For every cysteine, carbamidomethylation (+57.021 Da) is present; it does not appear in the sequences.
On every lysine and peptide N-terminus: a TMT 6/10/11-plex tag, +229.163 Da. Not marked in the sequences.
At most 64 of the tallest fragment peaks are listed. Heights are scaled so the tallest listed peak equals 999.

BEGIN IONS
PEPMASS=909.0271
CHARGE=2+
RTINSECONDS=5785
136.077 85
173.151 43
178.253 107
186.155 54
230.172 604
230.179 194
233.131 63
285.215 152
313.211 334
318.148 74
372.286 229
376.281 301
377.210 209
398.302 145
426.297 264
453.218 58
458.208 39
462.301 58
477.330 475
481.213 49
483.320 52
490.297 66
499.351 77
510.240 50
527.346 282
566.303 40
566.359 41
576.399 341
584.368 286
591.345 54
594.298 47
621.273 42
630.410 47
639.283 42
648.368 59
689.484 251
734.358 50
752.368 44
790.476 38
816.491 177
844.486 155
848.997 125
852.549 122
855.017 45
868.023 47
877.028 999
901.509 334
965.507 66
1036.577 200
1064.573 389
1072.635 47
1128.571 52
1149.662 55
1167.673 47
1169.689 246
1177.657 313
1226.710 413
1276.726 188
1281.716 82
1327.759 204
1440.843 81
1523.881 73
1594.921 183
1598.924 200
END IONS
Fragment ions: 136.077 [immonium Y] | 230.172 [cleaved tag] | 318.148 [internal GPY] | 376.281 [y1] | 377.210 [b1] | 426.297 [b2-CH4SO] | 462.301 [a2] | 477.330 [y2] | 481.213 [internal PYGY] | 490.297 [b2] | 527.346 [b3-CH4SO] | 576.399 [y3] | 584.368 [b4-CH4SO] | 591.345 [b3] | 594.298 [internal PYGYL] | 648.368 [b4] | 689.484 [y4] | 844.486 [b6-CH4SO] | 852.549 [y5] | 877.028 [precursor-CH4SO(2+)] | 901.509 [b7-CH4SO] | 965.507 [b7] | 1064.573 [b8-CH4SO] | 1072.635 [y7] | 1128.571 [b8] | 1169.689 [y8] | 1177.657 [b9-CH4SO] | 1226.710 [y9] | 1276.726 [b10-CH4SO] | 1327.759 [y10] | 1440.843 [y11]
Hits:
1) M(+15.99)ITGPYGYLVTK [confident]
Modified residues: oxidation on M1
Elemental formula: C79[13C]8H139N15[15N]2O22S
Calculated monoisotopic mass: 1816.0210 Da
Precursor error: +10.2 ppm
Intensity explained: 69%
Cleavages seen: 10 of 11
Measured neutral mass: 1816.040 Da

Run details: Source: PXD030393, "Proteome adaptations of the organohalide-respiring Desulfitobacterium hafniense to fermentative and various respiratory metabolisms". Source species: Desulfitobacterium hafniense DCB-2. Conditions of this sample: strain: DCB-2; material: cells; extract: OFF-Gel peptide fraction; fraction: 12. The protease used was trypsin. How were the spectra acquired? On Orbitrap Fusion Lumos, using HCD.